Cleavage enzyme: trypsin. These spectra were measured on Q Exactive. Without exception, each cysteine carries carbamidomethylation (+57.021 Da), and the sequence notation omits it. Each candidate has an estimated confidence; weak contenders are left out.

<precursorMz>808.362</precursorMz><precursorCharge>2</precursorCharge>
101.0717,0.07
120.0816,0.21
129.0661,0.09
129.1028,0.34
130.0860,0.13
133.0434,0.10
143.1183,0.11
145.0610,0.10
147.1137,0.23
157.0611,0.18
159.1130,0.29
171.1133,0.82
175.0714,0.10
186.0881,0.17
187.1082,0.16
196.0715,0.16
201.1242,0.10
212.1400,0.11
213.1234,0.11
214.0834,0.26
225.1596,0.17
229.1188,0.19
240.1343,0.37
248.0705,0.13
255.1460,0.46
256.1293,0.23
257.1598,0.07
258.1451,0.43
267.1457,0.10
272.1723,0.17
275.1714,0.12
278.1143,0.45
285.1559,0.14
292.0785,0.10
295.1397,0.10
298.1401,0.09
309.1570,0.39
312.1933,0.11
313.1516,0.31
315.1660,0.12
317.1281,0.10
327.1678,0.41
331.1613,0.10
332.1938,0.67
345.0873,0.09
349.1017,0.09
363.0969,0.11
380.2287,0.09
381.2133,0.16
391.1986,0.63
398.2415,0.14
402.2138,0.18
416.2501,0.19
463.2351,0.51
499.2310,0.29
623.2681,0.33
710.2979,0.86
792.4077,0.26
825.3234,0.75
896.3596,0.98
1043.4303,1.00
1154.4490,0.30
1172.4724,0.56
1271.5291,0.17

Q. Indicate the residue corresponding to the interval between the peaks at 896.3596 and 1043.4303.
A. They sit 147.0707 apart, and that matches phenylalanine (F) (residue mass 147.0684).

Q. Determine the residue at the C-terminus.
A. Lysine (K).

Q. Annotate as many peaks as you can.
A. 101.0717 = imm Q; 120.0816 = imm F; 129.1028 = y1-H2O; 130.0860 = y1-NH3; 133.0434 = imm C(cam); 143.1183 = a2; 145.0610 = internal GS; 147.1137 = y1; 157.0611 = internal SS-H2O; 159.1130 = internal SV-CO; 171.1133 = b2; 175.0714 = internal SS; 186.0881 = internal GQ; 187.1082 = internal SV; 201.1242 = internal VE-CO; 229.1188 = internal VE; 240.1343 = b3-H2O; 248.0705 = internal SC; 257.1598 = y2-H2O; 258.1451 = b3; 275.1714 = y2; 292.0785 = internal CM; 315.1660 = y3-NH3; 317.1281 = internal MGQ; 327.1678 = b4-H2O; 331.1613 = internal GSSV; 332.1938 = y3; 345.0873 = internal DSC-H2O; 349.1017 = internal CMG; 363.0969 = internal DSC; 463.2351 = y4; 623.2681 = y5; 710.2979 = y6; 825.3234 = y7; 896.3596 = y8; 1043.4303 = y9; 1172.4724 = y10

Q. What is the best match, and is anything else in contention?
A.
* LGSSVEFADSCMGQK (confidence 99%)

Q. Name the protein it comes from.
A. Phosphoglycerate kinase (pgk, A0A0B7GTT2, Treponema phagedenis), residues 104 to 118.

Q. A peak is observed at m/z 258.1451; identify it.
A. The ion b3 gives the peak at m/z 258.1451; it corresponds to the first 3 residues (LGS), charge 1+.